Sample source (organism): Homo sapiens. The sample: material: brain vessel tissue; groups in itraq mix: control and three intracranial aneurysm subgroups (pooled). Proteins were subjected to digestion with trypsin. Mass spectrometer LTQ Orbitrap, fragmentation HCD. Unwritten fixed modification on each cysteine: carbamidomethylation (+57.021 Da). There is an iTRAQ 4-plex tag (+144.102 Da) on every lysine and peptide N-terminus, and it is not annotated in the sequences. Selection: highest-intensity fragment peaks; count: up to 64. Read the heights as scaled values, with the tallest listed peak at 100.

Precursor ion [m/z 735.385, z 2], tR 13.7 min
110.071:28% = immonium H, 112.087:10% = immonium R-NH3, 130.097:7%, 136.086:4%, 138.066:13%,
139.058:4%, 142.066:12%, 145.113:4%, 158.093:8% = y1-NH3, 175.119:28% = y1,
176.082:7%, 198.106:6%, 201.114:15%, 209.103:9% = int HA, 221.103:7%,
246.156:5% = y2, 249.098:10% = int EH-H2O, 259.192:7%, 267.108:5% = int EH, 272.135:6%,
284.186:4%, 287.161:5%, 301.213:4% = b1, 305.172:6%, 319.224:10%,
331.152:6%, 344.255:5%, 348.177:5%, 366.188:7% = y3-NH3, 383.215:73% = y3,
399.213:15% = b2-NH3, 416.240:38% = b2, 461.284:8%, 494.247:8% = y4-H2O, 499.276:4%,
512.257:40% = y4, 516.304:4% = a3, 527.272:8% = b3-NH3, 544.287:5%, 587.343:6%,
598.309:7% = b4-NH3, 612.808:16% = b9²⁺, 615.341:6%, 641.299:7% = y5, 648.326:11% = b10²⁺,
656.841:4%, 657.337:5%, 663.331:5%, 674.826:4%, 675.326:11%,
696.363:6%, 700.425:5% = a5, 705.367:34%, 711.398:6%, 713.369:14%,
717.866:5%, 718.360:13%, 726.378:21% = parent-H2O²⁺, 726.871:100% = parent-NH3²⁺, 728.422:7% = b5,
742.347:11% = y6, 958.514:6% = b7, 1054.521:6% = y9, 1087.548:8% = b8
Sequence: RDQALTEEHAR
Confidence in the match: confident
Alternative assignments: -
Modifications: only the fixed ones; Formula: C57[13C]3H100N21[15N]O21; Monoisotopic mass: 1468.7504 Da; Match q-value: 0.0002; Protein: Alpha-actinin-1 (ACTN1, P12814); Residues: 614-624; Precursor neutral mass: 1468.755 Da; Order not fixed by the main ion series: Q3-L5